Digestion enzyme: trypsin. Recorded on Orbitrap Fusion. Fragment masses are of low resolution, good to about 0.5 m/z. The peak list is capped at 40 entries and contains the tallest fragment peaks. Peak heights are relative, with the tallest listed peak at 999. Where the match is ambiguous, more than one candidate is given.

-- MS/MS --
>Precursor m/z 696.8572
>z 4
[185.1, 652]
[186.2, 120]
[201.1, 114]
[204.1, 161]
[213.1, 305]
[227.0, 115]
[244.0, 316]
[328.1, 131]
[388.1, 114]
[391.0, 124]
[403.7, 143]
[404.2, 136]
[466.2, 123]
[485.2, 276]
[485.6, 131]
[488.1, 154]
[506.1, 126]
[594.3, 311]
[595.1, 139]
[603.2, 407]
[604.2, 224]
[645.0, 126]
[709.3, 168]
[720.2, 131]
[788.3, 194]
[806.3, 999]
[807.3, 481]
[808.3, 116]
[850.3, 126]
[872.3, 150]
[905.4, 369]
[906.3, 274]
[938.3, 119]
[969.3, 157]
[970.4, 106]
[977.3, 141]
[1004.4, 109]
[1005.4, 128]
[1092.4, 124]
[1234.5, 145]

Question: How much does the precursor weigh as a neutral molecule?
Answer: 2783.400 Da, where the mass equals 4 times (m/z − 1.00728).

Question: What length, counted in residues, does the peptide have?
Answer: Its length is 25 residues.

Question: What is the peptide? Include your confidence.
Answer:
- VIDQFDIGPEHSIVETVVPDKFDGK (99%)

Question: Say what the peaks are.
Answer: 185.1 (a2), 204.1 (y2), 213.1 (b2), 328.1 (b3), 403.7 (y7^2), 466.2 (y4), 594.3 (y5), 595.1 (y5+i), 603.2 (b5), 709.3 (y6), 788.3 (y7-H2O), 806.3 (y7), 807.3 (y7+i), 905.4 (y8), 906.3 (y8+i), 977.3 (y18^2), 1004.4 (y9), 1234.5 (y11)

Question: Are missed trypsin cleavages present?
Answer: Yes, 1; the enzyme did not cut after K21.

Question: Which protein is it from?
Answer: TrkA-N (Tery_3882, Q10XV5), residues 153 to 177.

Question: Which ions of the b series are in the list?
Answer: b2, b3 and b5.

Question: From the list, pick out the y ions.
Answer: y2, y4, y5, y6, y7, y8, y9, y11 and y18.